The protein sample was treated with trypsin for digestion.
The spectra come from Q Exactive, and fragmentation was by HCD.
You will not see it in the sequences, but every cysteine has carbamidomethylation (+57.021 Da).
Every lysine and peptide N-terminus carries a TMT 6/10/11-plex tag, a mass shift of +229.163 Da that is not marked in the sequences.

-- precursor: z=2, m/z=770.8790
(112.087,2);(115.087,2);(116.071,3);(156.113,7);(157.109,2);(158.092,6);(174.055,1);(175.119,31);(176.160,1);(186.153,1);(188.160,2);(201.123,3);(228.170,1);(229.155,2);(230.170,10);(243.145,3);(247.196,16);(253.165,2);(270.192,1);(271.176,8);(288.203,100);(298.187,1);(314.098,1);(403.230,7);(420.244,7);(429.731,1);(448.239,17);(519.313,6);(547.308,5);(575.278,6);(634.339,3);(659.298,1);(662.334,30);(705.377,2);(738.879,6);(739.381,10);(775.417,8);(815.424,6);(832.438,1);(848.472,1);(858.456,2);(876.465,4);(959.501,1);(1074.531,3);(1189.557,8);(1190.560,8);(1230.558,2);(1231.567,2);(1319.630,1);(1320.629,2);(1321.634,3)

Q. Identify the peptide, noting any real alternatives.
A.
- W(diox)VDLTM(ox)DDIR, 90%

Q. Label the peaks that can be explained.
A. immonium R-17 (112.087) | y(1)-18 (157.109) | y(1)-17 (158.092) | y(1) (175.119) | intact tag (230.170) | y(2)-18 (270.192) | y(2)-17 (271.176) | y(2) (288.203) | y(3) (403.230) | a(1) (420.244) | b(1) (448.239) | a(2) (519.313) | b(2) (547.308) | a(3) (634.339) | b(3) (662.334) | precursor-64(2+) (738.879) | precursor-64(2+)+i (739.381) | b(4) (775.417) | y(7)-64 (815.424) | a(5) (848.472) | b(5)-18 (858.456) | b(5) (876.465) | b(6)-64 (959.501) | b(7)-64 (1074.531) | b(8)-64 (1189.557) | b(8)-64+i (1190.560)

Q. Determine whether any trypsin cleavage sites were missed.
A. It has none.

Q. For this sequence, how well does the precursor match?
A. Error -0.5 ppm vs. calculated m/z 770.8794.

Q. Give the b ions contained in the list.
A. b1, b2, b3, b4 and b5.

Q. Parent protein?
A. Phosphatidylinositol transfer protein alpha isoform (Pitpna, P53810), residues 236 to 245.